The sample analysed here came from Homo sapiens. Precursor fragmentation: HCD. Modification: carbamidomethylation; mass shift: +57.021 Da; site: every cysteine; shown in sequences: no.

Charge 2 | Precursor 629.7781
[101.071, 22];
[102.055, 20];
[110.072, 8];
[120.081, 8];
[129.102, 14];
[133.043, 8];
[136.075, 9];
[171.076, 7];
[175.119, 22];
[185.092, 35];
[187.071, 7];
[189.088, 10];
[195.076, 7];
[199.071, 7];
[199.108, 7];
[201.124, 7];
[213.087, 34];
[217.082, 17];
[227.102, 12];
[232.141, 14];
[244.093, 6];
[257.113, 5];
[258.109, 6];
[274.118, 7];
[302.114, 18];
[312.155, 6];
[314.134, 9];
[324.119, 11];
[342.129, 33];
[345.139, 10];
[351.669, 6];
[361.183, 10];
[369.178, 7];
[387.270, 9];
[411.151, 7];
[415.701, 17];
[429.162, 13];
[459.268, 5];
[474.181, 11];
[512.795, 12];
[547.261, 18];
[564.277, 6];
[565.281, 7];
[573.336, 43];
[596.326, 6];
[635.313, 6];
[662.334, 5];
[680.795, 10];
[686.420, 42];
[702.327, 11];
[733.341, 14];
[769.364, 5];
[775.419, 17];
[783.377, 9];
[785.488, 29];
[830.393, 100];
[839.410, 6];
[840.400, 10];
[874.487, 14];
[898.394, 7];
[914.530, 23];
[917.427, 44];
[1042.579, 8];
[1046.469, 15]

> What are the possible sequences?
DPESPWWEGR
Estimated confidence: 0.99

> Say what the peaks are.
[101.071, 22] [?];
[102.055, 20] [immonium E];
[110.072, 8] [?];
[120.081, 8] [?];
[129.102, 14] [?];
[133.043, 8] [?];
[136.075, 9] [?];
[171.076, 7] [?];
[175.119, 22] [y1];
[185.092, 35] [a2];
[187.071, 7] [internal EG];
[189.088, 10] [internal ES-CO];
[195.076, 7] [b2-H2O];
[199.071, 7] [internal ES-H2O];
[199.108, 7] [internal PE-CO];
[201.124, 7] [?];
[213.087, 34] [b2];
[217.082, 17] [internal ES];
[227.102, 12] [internal PE];
[232.141, 14] [y2];
[244.093, 6] [?];
[257.113, 5] [?];
[258.109, 6] [?];
[274.118, 7] [?];
[302.114, 18] [?];
[312.155, 6] [?];
[314.134, 9] [a3];
[324.119, 11] [b3-H2O];
[342.129, 33] [b3];
[345.139, 10] [?];
[351.669, 6] [?];
[361.183, 10] [y3];
[369.178, 7] [?];
[387.270, 9] [?];
[411.151, 7] [b4-H2O];
[415.701, 17] [y6++];
[429.162, 13] [b4];
[459.268, 5] [?];
[474.181, 11] [?];
[512.795, 12] [?];
[547.261, 18] [y4];
[564.277, 6] [?];
[565.281, 7] [?];
[573.336, 43] [?];
[596.326, 6] [?];
[635.313, 6] [?];
[662.334, 5] [?];
[680.795, 10] [?];
[686.420, 42] [?];
[702.327, 11] [?];
[733.341, 14] [y5];
[769.364, 5] [?];
[775.419, 17] [?];
[783.377, 9] [?];
[785.488, 29] [?];
[830.393, 100] [y6];
[839.410, 6] [?];
[840.400, 10] [?];
[874.487, 14] [?];
[898.394, 7] [?];
[914.530, 23] [?];
[917.427, 44] [y7];
[1042.579, 8] [?];
[1046.469, 15] [y8]

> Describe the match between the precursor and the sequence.
The calculated m/z comes out at 629.7780, for an error of +0.2 ppm.